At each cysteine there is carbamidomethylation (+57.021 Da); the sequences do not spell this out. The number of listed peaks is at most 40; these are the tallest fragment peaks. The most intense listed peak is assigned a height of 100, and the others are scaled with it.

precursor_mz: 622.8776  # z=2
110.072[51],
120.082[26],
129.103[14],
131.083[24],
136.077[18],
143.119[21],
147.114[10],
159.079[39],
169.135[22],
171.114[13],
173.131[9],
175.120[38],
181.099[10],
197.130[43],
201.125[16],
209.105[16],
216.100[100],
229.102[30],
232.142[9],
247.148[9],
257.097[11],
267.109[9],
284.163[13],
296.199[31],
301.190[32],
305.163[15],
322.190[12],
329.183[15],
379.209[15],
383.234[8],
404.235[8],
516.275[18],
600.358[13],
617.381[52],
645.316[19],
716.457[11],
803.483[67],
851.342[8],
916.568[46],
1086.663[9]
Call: SAGLISVPVVFR
Reliability: 99%
Runners-up: none in contention
Modified residues: none
Chemical formula: C58H97N15O15
Calculated mass: 1243.7289 Da
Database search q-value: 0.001
Termini: one end was not made by the enzyme
Residues whose order the peaks leave open: S1-A2, P8-V10
Assignments:
110.072[51] = none,
120.082[26] = Imm-F,
129.103[14] = none,
131.083[24] = a2,
136.077[18] = none,
143.119[21] = int. GL-CO,
147.114[10] = none,
159.079[39] = b2,
169.135[22] = int. VP-CO,
171.114[13] = int. GL,
173.131[9] = int. IS-CO,
175.120[38] = y1,
181.099[10] = none,
197.130[43] = int. VP,
201.125[16] = int. IS,
209.105[16] = none,
216.100[100] = b3,
229.102[30] = none,
232.142[9] = none,
247.148[9] = int. VF,
257.097[11] = none,
267.109[9] = none,
284.163[13] = int. SVP,
296.199[31] = int. VPV,
301.190[32] = a4,
305.163[15] = y2-NH3,
322.190[12] = y2,
329.183[15] = b4,
379.209[15] = none,
383.234[8] = int. SVPV,
404.235[8] = y3-NH3,
516.275[18] = none,
600.358[13] = y5-NH3,
617.381[52] = y5,
645.316[19] = none,
716.457[11] = y6,
803.483[67] = y7,
851.342[8] = none,
916.568[46] = y8,
1086.663[9] = none

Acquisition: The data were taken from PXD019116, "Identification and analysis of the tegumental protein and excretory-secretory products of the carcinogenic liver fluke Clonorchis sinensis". Species listed for the study: Rattus norvegicus and Clonorchis sinensis. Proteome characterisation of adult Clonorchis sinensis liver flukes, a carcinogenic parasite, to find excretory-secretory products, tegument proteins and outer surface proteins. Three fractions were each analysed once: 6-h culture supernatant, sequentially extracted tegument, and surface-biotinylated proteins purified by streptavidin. The sample: time: adult stage. Digested with trypsin. The experiment used LTQ Orbitrap Elite as its mass spectrometer.